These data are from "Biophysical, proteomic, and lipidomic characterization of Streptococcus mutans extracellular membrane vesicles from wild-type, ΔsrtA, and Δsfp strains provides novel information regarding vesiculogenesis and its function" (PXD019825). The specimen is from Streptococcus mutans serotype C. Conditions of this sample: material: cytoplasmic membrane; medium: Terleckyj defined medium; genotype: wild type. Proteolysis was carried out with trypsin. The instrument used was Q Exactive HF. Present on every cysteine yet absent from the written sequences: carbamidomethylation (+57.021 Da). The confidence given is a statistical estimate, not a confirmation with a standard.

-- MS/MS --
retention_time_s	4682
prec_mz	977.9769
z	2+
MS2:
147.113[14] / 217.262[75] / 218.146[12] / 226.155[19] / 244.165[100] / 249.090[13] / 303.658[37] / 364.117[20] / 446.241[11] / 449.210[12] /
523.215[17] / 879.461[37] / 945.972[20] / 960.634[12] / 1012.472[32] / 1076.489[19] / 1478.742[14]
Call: TM[+15.9949]DIGGDKELPYFDLPK (90%)
Molecular formula: C88H135N19O29S
Calculated mass: 1953.9394 Da
Bonds covered: 6 of 16
Source protein: Phosphoenolpyruvate-protein phosphotransferase (ptsI, P45595)
Organism: Streptococcus mutans
Measured neutral mass: 1953.939 Da
Order taken from the database: T1-M2, G5-L10, P11-L15
Ions assigned: 147.113 -> y1, 226.155 -> y2-H2O, 244.165 -> y2, 249.090 -> b2, 364.117 -> b3, 523.215 -> int PYFD, 879.461 -> y7, 945.972 -> parent-CH4SO++, 1076.489 -> b10, 1478.742 -> y13